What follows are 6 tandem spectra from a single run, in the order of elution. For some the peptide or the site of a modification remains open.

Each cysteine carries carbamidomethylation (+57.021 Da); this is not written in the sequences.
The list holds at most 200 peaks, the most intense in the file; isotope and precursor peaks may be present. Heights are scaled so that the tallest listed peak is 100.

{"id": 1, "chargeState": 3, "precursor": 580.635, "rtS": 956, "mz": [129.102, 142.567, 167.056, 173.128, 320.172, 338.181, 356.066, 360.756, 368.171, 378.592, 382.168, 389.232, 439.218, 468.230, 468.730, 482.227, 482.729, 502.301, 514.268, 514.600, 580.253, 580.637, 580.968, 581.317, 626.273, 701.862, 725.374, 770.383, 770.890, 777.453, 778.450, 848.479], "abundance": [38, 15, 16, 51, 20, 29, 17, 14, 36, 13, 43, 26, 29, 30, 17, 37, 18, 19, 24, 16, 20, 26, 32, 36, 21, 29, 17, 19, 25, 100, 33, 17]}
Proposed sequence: SLHKECHAPIKYEK (highly likely, 90%)
Elemental formula: C77H122N22O22S; Monoisotopic mass: 1738.8825 Da
Explained peaks: y1-H2O at 129.102; a2 at 173.128; b3-H2O at 320.172; b3 at 338.181; y6++ at 389.232; y3 at 439.218; b8++ at 482.227; b8++ 13C at 482.729; int. PIKY at 502.301; precursor+++ at 580.637; precursor+++ 13C at 580.968; y11++ at 701.862; y12++ at 770.383; y12++ 13C at 770.890; y6 at 777.453; y6 13C at 778.450; y7 at 848.479

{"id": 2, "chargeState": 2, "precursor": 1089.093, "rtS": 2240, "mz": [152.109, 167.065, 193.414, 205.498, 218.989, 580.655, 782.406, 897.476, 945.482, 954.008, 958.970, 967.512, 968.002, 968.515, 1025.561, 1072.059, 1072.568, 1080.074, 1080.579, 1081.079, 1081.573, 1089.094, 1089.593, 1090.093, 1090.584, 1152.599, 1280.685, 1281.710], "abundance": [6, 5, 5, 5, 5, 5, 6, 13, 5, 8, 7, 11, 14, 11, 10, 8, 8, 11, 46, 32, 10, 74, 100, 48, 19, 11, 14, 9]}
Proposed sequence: QQRPSLNQSIKPQNQSVPK (about even, 60%)
Explained peaks: y7-H2O at 782.406; y8 at 897.476; b17-NH3++ at 958.970; b17++ at 967.512; y9 at 1025.561; precursor-H2O++ at 1080.074; precursor-NH3++ at 1080.579; precursor-NH3++ 13C at 1081.079; precursor-NH3++ 13C2 at 1081.573; b10 at 1152.599; b11 at 1280.685

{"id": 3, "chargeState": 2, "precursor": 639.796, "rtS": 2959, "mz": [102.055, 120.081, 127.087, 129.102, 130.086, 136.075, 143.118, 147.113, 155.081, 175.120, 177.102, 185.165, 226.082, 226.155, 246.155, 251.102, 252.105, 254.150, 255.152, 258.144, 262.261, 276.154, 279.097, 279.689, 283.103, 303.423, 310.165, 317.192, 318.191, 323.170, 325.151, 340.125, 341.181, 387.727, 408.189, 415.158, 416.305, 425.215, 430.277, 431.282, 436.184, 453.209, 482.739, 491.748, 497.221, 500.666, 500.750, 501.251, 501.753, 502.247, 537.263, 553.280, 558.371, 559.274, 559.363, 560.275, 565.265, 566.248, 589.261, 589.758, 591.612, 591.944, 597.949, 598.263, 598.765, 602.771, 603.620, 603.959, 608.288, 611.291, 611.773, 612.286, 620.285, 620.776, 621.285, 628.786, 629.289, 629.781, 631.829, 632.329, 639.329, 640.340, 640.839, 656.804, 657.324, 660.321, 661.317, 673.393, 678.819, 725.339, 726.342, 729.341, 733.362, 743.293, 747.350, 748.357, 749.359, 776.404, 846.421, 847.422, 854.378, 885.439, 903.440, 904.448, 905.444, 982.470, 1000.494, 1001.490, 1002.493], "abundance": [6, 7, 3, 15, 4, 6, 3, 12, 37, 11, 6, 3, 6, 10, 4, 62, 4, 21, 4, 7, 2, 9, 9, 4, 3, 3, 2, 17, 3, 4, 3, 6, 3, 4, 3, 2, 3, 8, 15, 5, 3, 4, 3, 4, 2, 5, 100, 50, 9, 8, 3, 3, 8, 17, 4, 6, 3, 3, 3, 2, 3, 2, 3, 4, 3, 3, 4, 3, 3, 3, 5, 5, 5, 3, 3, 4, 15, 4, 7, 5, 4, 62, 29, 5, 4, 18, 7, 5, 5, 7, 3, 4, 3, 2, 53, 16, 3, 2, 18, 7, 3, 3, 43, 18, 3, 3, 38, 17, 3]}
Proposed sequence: DYPGVSTGPEEK (almost certain, 99%)
Elemental formula: C55H83N13O22; Monoisotopic mass: 1277.5776 Da
Explained peaks: immonium E at 102.055; int. PG-CO at 127.087; y1-H2O at 129.102; y1-NH3 at 130.086; immonium Y at 136.075; y1 at 147.113; int. PG at 155.081; a2 at 251.102; a2 13C at 252.105; int. PGV at 254.150; int. PGV 13C at 255.152; y2-H2O at 258.144; y2 at 276.154; b2 at 279.097; int. PGVS at 341.181; b4-H2O at 415.158; y10-H2O++ at 491.748; y10++ at 500.750; y10++ 13C at 501.251; y10++ 13C2 at 501.753; y4 at 502.247; y5 at 559.274; y5 13C at 560.275; y6 at 660.321; y7-H2O at 729.341; y7 at 747.350; y7 13C at 748.357; y7 13C2 at 749.359; y8 at 846.421; y8 13C at 847.422; y9-H2O at 885.439; y9 at 903.440; y9 13C at 904.448; y9 13C2 at 905.444; y10 at 1000.494; y10 13C at 1001.490; y10 13C2 at 1002.493

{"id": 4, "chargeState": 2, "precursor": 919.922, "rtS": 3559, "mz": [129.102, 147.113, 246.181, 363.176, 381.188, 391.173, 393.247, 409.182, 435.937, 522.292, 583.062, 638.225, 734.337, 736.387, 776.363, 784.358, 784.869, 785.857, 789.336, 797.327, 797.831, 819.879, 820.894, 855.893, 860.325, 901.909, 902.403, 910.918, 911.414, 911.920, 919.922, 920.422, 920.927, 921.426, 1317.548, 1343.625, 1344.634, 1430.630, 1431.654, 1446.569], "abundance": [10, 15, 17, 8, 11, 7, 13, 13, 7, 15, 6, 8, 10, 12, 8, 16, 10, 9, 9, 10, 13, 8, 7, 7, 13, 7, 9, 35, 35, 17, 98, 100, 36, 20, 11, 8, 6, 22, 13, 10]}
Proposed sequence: EAAHSCGFKDVDEFVK (almost certain, 99%)
Elemental formula: C80H119N21O27S; Monoisotopic mass: 1837.8305 Da
Explained peaks: y1-H2O at 129.102; y1 at 147.113; y2 at 246.181; a4 at 381.188; b4-H2O at 391.173; y3 at 393.247; b4 at 409.182; y4 at 522.292; b6-H2O at 638.225; y6 at 736.387; y13++ at 784.358; b14++ at 797.327; b14++ 13C at 797.831; y14++ at 819.879; b8 at 860.325; precursor-H2O++ at 910.918; precursor-H2O++ 13C at 911.414; precursor-H2O++ 13C2 at 911.920; precursor++ at 919.922; precursor++ 13C at 920.422; precursor++ 13C2 at 920.927; precursor++ 13C3 at 921.426; b12 at 1317.548; y11 at 1343.625; y11 13C at 1344.634; b13 at 1446.569

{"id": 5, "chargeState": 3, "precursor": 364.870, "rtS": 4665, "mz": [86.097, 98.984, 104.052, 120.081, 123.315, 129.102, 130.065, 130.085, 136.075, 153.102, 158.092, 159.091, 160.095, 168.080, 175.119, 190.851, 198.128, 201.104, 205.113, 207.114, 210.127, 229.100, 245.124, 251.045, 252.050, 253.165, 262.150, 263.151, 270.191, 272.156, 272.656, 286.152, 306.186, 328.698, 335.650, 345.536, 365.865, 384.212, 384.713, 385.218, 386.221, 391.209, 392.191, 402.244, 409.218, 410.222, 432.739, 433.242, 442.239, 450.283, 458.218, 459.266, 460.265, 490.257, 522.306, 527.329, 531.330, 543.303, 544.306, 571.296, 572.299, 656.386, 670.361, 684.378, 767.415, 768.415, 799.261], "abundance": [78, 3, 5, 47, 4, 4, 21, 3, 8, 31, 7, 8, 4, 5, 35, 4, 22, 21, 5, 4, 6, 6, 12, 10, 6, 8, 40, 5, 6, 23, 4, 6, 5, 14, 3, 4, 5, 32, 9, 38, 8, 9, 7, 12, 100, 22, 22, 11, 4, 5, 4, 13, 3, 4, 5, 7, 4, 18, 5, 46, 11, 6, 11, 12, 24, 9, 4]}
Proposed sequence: LRDWLFSR (almost certain, 99%)
Elemental formula: C51H77N15O12; Monoisotopic mass: 1091.5876 Da
Explained peaks: immonium L/I at 86.097; immonium F at 120.081; y1-NH3 at 158.092; immonium W at 159.091; y1 at 175.119; y3++ at 205.113; y2-NH3 at 245.124; b2-NH3 at 253.165; y2 at 262.150; y2 13C at 263.151; b2 at 270.191; b4++ at 286.152; b3 at 385.218; b3 13C at 386.221; y3-H2O at 391.209; y3-NH3 at 392.191; y3 at 409.218; y3 13C at 410.222; y7++ at 490.257; y4 at 522.306; a4 at 543.303; a4 13C at 544.306; b4 at 571.296; b4 13C at 572.299; a5 at 656.386; b5 at 684.378

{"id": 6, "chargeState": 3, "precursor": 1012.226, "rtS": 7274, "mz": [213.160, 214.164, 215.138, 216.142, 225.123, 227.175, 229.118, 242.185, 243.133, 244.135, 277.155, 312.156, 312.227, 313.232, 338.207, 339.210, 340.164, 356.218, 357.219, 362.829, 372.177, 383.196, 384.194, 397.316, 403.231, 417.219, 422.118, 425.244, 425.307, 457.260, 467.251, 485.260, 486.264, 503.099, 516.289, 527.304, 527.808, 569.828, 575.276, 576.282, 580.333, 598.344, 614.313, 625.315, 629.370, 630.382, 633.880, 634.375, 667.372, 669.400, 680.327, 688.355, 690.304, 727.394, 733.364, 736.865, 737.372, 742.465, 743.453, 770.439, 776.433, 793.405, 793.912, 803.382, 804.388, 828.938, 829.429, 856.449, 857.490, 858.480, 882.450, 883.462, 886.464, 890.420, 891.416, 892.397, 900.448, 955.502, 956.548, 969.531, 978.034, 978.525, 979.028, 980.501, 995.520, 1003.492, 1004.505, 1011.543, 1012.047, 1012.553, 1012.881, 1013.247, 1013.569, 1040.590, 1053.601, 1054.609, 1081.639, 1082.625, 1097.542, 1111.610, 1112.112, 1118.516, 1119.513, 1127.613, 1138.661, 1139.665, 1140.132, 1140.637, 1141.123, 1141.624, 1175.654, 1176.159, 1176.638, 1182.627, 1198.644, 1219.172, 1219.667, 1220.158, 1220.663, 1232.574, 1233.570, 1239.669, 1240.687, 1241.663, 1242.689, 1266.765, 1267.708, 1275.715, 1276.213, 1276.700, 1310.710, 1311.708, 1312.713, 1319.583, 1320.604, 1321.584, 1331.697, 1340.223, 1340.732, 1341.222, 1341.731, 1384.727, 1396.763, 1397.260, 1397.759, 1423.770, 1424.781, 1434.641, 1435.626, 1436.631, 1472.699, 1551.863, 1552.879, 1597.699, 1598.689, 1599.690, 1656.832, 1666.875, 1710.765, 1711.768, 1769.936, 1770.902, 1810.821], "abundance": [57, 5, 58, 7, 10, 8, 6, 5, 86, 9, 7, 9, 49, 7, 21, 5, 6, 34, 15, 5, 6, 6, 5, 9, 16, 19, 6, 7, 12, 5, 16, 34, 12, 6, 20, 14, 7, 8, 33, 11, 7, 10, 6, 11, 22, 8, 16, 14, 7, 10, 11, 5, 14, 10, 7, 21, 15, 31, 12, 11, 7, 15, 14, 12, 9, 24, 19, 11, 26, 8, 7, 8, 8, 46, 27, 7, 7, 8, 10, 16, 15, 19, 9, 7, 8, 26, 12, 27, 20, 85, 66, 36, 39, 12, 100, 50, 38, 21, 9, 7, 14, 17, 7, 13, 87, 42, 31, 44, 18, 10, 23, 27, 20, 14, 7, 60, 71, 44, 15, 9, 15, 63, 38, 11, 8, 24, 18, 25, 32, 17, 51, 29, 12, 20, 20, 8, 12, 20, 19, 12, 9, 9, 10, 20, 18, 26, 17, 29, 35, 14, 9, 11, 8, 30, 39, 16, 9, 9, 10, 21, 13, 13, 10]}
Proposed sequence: EILELSAGSIIELDKLAGEPVDILVNQR (almost certain, 99%)
Elemental formula: C134H228N34O45; Monoisotopic mass: 3033.6598 Da
Explained peaks: a2 at 215.138; a2 13C at 216.142; b2-H2O at 225.123; int. IL at 227.175; int. LD at 229.118; int. KL at 242.185; b2 at 243.133; b2 13C at 244.135; int. PVD at 312.156; b3-H2O at 338.207; b3-H2O 13C at 339.210; b3 at 356.218; b3 13C at 357.219; y3 at 417.219; b4-H2O at 467.251; b4 at 485.260; b4 13C at 486.264; y4 at 516.289; y9++ at 527.304; y9++ 13C at 527.808; b5-H2O at 580.333; b5 at 598.344; y5 at 629.370; b6-H2O at 667.372; y6 at 742.465; y14++ at 776.433; y7 at 857.490; b9-H2O at 882.450; b9 at 900.448; y8 at 956.548; b10-H2O at 995.520; y9 at 1053.601; y9 13C at 1054.609; y20++ at 1111.610; y20++ 13C at 1112.112; y21++ at 1140.132; y21++ 13C at 1140.637; y22++ at 1175.654; y22++ 13C at 1176.159; y10 at 1182.627; y23++ at 1219.172; y23++ 13C at 1219.667; y23++ 13C2 at 1220.158; y23++ 13C3 at 1220.663; y11 at 1239.669; y24++ at 1275.715; y24++ 13C at 1276.213; y12 at 1310.710; y12 13C at 1311.708; y12 13C2 at 1312.713; y25-NH3++ at 1331.697; y25++ at 1340.223; y25++ 13C at 1340.732; y25++ 13C2 at 1341.222; y25++ 13C3 at 1341.731; y26++ at 1396.763; y26++ 13C at 1397.260; y26++ 13C2 at 1397.759; y13 at 1423.770; y13 13C at 1424.781; y14 at 1551.863; y14 13C at 1552.879; y15 at 1666.875
Probably mixed in: LVVLYDSNDISLDGDLDR (2+), giving b2 at 213.160; b3 at 312.227; y3 at 403.231; y5 at 575.276; y6 at 690.304; y7 at 803.382; y8 at 890.420; y11 at 1232.574; y14 at 1597.699

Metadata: This sample is of Bacillus atrophaeus ATCC 9372 origin. Sample details: strain: ATCC 9372; material: spores; extract: SDS-PAGE single band, trypsin digest. Protease used: trypsin. Data acquired on Q Exactive HF.